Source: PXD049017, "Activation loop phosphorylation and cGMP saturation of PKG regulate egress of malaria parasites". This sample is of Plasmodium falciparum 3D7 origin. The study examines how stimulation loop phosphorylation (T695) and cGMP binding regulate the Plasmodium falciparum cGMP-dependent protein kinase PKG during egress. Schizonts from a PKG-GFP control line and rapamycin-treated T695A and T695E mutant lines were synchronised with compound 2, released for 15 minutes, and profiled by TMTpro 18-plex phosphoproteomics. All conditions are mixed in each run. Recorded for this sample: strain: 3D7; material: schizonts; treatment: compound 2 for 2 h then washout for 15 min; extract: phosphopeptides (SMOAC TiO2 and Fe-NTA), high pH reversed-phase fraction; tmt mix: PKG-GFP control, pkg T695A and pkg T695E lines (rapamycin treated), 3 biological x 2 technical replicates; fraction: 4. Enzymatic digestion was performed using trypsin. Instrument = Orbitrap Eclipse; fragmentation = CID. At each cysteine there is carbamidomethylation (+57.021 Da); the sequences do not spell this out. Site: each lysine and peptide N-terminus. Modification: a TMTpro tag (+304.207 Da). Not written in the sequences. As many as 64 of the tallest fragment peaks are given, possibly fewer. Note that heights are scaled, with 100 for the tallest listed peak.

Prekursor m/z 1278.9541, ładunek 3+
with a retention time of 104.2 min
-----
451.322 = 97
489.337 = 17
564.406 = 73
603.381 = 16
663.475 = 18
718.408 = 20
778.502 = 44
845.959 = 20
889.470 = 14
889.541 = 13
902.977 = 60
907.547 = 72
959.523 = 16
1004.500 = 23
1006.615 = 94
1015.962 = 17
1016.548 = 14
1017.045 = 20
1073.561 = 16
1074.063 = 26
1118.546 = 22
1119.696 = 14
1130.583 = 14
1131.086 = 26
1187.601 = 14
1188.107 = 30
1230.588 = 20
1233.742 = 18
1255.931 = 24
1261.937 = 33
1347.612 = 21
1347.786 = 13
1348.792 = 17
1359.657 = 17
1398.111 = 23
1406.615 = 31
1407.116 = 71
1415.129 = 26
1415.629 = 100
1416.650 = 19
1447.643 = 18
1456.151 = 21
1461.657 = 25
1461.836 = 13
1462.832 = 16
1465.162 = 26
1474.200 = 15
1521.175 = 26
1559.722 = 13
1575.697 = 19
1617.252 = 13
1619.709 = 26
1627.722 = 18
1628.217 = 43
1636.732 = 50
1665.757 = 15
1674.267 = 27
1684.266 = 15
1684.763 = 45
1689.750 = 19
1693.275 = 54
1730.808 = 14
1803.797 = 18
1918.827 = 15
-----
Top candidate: AINDGNDNDNNNNNNIN[+0.9840]NNNNNIVEDVLK
Match probability: 0.25
Competing matches: AINDGNDNDNNNNNNINNN[+0.9840]NNNIVEDVLK, probability 0.20; AINDGNDNDNNNNNNINN[+0.9840]NNNNIVEDVLK, probability 0.15; AINDGNDNDNNNNNN[+0.9840]INNNNNNIVEDVLK, probability 0.10
Same sequence; the site is what is uncertain.
Neutral mass: 3833.840 Da
Labelled peaks, taking the likeliest candidate: 451.322 (y1); 1006.615 (y6); 564.406 (y2); 907.547 (y5); 902.977 (y13++); 778.502 (y4); 1188.107 (y18++ isotope); 1131.086 (y17++ isotope); 1074.063 (y16++ isotope); 1461.657 (b11); 1004.500 (b7); 1118.546 (b8); 1347.612 (b10); 1017.045 (y15++ isotope); 718.408 (b4); 1689.750 (b13); 1575.697 (b12); 1233.742 (y8); 1803.797 (b14); 663.475 (y3); 489.337 (b2); 1348.792 (y9 isotope); 1462.832 (y10 isotope); 1073.561 (y16++); 603.381 (b3); 959.523 (y14++); 1119.696 (y7); 1187.601 (y18++); 1130.583 (y17++); 1016.548 (y15++); 889.470 (b6); 889.541 (y5-H2O); 1347.786 (y9); 1461.836 (y10)